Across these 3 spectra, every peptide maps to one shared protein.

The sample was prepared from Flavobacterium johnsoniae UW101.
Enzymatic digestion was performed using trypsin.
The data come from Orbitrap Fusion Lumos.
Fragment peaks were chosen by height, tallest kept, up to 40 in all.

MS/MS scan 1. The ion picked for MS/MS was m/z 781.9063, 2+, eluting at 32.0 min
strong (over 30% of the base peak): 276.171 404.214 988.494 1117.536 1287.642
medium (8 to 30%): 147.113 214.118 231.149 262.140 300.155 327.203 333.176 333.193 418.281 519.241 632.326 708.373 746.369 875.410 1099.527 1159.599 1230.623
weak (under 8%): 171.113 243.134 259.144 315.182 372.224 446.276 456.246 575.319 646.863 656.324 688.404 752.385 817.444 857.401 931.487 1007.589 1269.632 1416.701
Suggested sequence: FKGIELENIDAADK (0.99)
Peak labels: y1+ 147.113; y2+ 262.140; y3+ 333.176; y4+ 404.214; y5+ 519.241; y6+ 632.326; y7+ 746.369; y8+ 875.410; y9+ 988.494; y10+ 1117.536; y12+ 1287.642; y13++ 708.373; b2+ 276.171; b3+ 333.193; b4+ 446.276; b5+ 575.319; b6+ 688.404; b7+ 817.444; b8+ 931.487; b10+ 1159.599; b13+ 1416.701; y8-H2O+ 857.401; y10-H2O+ 1099.527; y12-H2O+ 1269.632; b2-NH3+ 259.144; b3-H2O+ 315.182; a4+ 418.281; int GI 171.113; int IE 243.134; int GIE 300.155

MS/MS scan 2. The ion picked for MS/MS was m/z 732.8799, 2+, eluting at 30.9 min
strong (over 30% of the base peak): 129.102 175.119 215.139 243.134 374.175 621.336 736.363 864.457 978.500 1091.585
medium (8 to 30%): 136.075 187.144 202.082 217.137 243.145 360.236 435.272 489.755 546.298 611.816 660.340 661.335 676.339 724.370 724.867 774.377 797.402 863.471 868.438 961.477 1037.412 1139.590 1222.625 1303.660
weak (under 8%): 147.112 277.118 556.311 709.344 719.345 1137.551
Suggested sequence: IEMINKN(deam)GEIFR (0.99)
Peak labels: y1+ 175.119; y3+ 435.272; y5+ 621.336; y6+ 736.363; y7+ 864.457; y8+ 978.500; y8++ 489.755; y9+ 1091.585; y9++ 546.298; y10+ 1222.625; y10++ 611.816; y11++ 676.339; b2+ 243.134; b3+ 374.175; y8-NH3+ 961.477; a2+ 215.139; p-NH3++ 724.370; int NK 243.145; p-NH3++ iso1 724.867

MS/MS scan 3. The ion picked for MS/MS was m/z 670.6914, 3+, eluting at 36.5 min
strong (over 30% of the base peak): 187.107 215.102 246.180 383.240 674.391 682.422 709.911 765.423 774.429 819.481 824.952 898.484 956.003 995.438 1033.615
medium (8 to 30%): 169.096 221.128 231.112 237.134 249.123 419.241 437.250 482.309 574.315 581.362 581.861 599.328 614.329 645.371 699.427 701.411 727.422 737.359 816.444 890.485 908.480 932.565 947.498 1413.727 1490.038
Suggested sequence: VDFTEAADKTIHTVVHVK (0.99)
Peak labels: y2+ 246.180; y3+ 383.240; y4+ 482.309; y6+ 682.422; y7+ 819.481; y8+ 932.565; y9+ 1033.615; y10++ 581.362; y12++ 674.391; y13++ 709.911; y14++ 774.429; y15++ 824.952; y16++ 898.484; y16+++ 599.328; y17++ 956.003; b2+ 215.102; y14-H2O++ 765.423; y15-NH3++ 816.444; a2+ 187.107; int FT-CO 221.128; int FT-H2O 231.112; int VH 237.134; int FT 249.123; int HTVV 437.250; y10++ iso1 581.861

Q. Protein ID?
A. Peptidase, subfamily S1B unassigned peptidases (Fjoh_0019, A5FP10).

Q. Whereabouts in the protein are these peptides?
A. VDFTEAADKTIHTVVHVK (58-75), FKGIELENIDAADK (379-392), IEMINKNGEIFR (452-463).

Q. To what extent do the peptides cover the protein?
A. A total of 44 of 466 residues (9%).